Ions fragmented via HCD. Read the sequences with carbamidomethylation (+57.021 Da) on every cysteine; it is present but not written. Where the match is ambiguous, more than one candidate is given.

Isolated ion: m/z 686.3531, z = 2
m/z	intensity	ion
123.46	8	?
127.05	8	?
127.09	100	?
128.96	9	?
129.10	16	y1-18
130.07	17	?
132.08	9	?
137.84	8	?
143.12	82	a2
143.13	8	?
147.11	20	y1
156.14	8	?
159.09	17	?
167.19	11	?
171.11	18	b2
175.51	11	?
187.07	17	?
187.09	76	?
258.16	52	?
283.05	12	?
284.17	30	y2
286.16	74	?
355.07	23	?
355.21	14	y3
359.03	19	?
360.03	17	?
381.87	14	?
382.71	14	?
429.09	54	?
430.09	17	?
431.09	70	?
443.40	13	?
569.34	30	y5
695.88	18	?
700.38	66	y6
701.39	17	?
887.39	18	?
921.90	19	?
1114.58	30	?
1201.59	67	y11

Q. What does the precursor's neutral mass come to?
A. 1370.692 Da. Working: subtract the proton mass 1.00728 from the m/z, then multiply by 2.

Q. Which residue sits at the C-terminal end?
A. Lysine (K).

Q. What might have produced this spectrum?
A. AVSGDELMTLAHK (confidence 99%)

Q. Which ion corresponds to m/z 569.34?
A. m/z 569.34 is identified as y5, representing the last 5 residues (TLAHK), charge 1+.

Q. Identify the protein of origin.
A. Serine-threonine kinase receptor-associated protein (STRAP, Q9Y3F4), residues 88 to 100.

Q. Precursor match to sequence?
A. m/z (calc) = 686.3505; error = +3.8 ppm.